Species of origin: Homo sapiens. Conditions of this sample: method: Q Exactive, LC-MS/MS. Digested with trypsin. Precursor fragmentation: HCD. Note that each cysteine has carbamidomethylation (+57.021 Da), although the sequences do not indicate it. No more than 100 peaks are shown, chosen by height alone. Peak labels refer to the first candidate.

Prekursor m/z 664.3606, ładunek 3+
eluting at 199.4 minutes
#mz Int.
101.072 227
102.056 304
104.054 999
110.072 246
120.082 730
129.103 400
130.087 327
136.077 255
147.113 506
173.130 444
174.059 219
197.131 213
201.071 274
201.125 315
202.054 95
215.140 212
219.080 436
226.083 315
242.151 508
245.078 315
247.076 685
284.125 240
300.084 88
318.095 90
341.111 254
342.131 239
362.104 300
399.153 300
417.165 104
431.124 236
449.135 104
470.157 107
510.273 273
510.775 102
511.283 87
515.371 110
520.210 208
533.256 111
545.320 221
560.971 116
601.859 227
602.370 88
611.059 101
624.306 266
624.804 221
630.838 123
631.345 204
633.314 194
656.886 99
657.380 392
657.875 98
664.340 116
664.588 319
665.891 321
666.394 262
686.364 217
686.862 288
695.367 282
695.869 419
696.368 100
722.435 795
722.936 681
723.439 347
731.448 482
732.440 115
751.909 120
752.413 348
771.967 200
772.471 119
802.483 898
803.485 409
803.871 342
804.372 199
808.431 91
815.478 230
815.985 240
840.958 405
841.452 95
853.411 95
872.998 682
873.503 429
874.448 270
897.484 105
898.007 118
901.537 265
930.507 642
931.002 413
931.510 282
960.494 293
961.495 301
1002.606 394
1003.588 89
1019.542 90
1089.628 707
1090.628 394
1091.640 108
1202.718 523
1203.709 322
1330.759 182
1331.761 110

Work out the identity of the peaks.
147.113 y1, 515.371 y4, 731.448 y6, 802.483 y7, 901.537 y8, 1002.606 y9, 1089.628 y10, 545.320 y10(2+), 1202.718 y11, 601.859 y11(2+), 1330.759 y12, 722.435 y13(2+), 771.967 y14(2+), 815.478 y15(2+), 872.998 y16(2+), 930.507 y17(2+), 247.076 b2, 362.104 b3, 449.135 b4, 129.103 y1-H2O, 130.087 y1-NH3, 656.886 y12-H2O(2+), 657.380 y12-NH3(2+), 431.124 b4-H2O, 219.080 a2, 173.130 LS-CO internal, 201.125 LS internal, 242.151 LQ internal, 300.084 DDS-H2O internal, 318.095 DDS internal, 417.165 DDSV internal, 101.072 imm. Q, 102.056 imm. E, 104.054 imm. M, 722.936 y13(2+)+i, 723.439 y13(2+)+2i, 772.471 y14(2+)+i, 803.485 y7+i, 815.985 y15(2+)+i, 873.503 y16(2+)+i, 931.002 y17(2+)+i, 931.510 y17(2+)+2i, 1090.628 y10+i, 1091.640 y10+2i, 1331.761 y12+i

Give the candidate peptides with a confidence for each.
MDDSVLQLSTVASELVRK
Posterior probability: 99%
Close rivals: none close

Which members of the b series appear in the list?
b2, b3 and b4.

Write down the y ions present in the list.
y1, y4, y6, y7, y8, y9, y10, y11, y12, y13, y14, y15, y16 and y17.